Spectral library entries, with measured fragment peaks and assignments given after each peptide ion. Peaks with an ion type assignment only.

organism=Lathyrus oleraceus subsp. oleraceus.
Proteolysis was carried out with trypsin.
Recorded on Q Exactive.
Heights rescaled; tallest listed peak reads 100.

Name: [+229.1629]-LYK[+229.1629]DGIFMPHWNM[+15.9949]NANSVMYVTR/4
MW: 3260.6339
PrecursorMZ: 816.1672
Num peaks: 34
110.072 12 H immonium
112.087 2 R-17 immonium
120.081 14 F immonium
136.076 6 Y immonium
158.093 2 y1-17
173.128 2 internal VT-28
175.119 10 y1
186.087 2 internal NA
201.123 2 internal VT
207.124 14 internal PH-28
229.101 2 internal MP
230.170 43 cleaved tag
235.119 10 internal PH
259.141 2 y2-17
276.166 3 y2
301.129 3 internal WN
315.259 5 a1
343.254 9 b1
375.236 3 y3
394.178 2 internal VMY
538.301 3 y4
654.360 4 b12(3+)
669.340 4 y5
855.445 8 y7
863.575 5 b3
969.480 9 y8
978.600 51 b4
1035.625 15 b5
1040.518 6 y9
1120.718 27 a6
1148.708 65 b6
1267.782 20 a7
1295.778 100 b7
1426.820 53 b8
Certainty: 98%

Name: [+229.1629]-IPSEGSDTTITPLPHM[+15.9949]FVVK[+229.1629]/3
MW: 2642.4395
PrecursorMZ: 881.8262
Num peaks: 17
110.072 15 H immonium
120.081 8 F immonium
230.170 100 cleaved tag
315.259 18 a1
343.254 35 b1
376.275 40 y1
475.345 21 y2
527.336 4 b3
574.412 14 y3
721.481 17 y4
804.516 25 y5-64
1005.577 6 y6
1016.514 6 b8
1038.628 10 y7-64
1099.546 22 b9-18
1117.553 5 b9
1230.639 5 b10
Certainty: 99%